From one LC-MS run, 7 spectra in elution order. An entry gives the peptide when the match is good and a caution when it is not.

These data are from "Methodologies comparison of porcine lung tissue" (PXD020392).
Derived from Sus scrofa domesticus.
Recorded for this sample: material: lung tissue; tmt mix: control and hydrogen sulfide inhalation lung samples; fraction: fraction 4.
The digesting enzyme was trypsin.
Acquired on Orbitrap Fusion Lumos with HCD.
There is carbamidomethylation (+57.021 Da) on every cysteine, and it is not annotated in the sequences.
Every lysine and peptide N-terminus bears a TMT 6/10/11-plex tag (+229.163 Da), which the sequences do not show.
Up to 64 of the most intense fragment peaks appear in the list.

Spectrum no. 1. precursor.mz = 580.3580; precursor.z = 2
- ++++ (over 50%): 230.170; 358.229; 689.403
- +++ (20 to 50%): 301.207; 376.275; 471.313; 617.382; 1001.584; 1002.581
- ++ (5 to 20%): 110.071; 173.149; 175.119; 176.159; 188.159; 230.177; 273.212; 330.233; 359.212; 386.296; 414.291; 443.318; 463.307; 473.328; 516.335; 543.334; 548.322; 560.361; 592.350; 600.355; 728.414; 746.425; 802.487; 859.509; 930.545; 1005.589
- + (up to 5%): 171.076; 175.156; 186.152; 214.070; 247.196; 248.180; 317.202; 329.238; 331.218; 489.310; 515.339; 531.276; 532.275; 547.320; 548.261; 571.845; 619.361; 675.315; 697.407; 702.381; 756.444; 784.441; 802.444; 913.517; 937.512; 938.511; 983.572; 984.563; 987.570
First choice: unassigned

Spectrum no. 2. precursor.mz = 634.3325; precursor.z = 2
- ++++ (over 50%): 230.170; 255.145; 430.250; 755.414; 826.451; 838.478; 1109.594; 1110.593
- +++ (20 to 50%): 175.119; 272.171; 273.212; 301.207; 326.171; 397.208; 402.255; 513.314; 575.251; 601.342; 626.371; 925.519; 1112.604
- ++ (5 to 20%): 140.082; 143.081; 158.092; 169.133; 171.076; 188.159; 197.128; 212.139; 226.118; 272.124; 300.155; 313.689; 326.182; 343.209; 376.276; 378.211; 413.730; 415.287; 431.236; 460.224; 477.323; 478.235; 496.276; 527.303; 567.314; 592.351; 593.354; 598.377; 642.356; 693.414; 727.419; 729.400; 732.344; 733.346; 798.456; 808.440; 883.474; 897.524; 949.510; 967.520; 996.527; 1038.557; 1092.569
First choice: unassigned
A peptide near this m/z would explain some peaks: AEPVEAVAPR, 2+, precursor 634.36. Ions: y1 175.119, y2 272.171, y3 343.209, b2 430.250, y5 513.314, b3 527.303, b4 626.371, y6 642.356, b5 755.414, b6 826.451, y8 838.478, b7 925.519, y9 967.520

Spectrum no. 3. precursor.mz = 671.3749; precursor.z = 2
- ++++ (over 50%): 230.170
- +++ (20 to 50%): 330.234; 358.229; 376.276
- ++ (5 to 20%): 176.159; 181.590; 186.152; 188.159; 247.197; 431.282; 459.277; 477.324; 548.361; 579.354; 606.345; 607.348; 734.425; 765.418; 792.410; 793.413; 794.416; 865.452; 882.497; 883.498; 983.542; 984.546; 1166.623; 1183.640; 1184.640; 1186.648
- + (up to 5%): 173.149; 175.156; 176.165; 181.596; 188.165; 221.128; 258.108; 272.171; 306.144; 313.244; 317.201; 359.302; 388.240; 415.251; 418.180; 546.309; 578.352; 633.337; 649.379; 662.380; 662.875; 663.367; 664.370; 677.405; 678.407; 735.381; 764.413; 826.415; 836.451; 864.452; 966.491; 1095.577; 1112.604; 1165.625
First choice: SAASSFGEK
Confidence: 75%
Fragment ions:
| m/z | ion |
|---|---|
| 230.170 | whole tag |
| 376.276 | y1 |
| 459.277 | b3 |
| 431.282 | a3 |
| 388.240 | b2 |
| 546.309 | b4 |
| 317.201 | b1 |
| 633.337 | b5 |
Another precursor seems to contribute: QTFGEATK, 2+, precursor 670.38. Ions: y2 477.324, y3 548.361, b3 606.345, b4 663.367, y4 677.405, y5 734.425, b5 792.410

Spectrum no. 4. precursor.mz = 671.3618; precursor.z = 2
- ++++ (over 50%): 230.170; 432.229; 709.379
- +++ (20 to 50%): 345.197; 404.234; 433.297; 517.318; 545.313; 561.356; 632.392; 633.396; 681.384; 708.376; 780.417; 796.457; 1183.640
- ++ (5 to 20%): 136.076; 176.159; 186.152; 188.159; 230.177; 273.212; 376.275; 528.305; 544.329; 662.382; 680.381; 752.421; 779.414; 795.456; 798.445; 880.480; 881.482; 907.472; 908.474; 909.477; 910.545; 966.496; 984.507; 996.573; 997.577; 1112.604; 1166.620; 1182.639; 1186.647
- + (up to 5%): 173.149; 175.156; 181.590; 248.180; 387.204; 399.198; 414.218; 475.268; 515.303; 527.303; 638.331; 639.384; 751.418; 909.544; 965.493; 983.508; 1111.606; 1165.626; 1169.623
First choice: not identified
A peptide near this m/z would explain some peaks: DSLYAQGK, 2+, precursor 670.39. Ions: y1 376.275, b2 432.229, y2 433.297, b3 545.313, y3 561.356, y4 632.392, b4 708.376, b5 779.414, y5 795.456, b6 907.472

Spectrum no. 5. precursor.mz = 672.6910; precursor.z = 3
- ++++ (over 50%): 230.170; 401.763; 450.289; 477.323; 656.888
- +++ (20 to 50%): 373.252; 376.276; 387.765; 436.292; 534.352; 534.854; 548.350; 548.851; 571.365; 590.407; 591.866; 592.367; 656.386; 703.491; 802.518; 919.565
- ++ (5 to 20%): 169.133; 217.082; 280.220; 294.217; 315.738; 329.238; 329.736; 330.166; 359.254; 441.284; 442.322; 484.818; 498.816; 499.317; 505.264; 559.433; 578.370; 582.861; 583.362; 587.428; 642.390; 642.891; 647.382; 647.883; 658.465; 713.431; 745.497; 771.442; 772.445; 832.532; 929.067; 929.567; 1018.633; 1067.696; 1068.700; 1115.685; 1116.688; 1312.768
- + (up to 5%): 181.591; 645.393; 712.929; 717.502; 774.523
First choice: unidentified

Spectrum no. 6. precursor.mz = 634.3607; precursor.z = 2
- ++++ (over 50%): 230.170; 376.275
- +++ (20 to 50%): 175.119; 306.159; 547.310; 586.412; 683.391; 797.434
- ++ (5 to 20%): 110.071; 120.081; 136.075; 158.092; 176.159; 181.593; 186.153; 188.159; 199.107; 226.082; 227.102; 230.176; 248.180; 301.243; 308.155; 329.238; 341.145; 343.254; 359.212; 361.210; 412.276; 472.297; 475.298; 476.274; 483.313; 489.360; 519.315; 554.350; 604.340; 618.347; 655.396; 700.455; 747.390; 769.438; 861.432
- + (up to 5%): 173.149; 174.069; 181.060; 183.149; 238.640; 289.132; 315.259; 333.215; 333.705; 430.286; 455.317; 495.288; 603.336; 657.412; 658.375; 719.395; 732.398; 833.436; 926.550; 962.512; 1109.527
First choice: not identified
A peptide near this m/z would explain some peaks: VM[Oxidation]AAENIPENPLK, 3+, precursor 634.03. Ions: y1 376.275, b2 476.274, y2 489.360, b3 547.310, y3 586.412, b4 618.347, y4 700.455, b5 747.390, b6 861.432, y6 926.550

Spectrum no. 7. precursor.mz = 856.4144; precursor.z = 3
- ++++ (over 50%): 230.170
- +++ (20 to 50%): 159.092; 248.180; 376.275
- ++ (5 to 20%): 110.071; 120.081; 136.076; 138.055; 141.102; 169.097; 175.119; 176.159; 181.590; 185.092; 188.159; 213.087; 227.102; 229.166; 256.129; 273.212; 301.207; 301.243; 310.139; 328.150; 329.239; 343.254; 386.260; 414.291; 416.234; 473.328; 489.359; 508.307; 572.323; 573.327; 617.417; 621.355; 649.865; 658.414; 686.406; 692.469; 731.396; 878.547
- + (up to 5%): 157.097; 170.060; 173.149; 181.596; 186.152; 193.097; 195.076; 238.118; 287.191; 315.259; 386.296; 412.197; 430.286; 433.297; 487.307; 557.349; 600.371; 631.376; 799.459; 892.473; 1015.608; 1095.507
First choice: unknown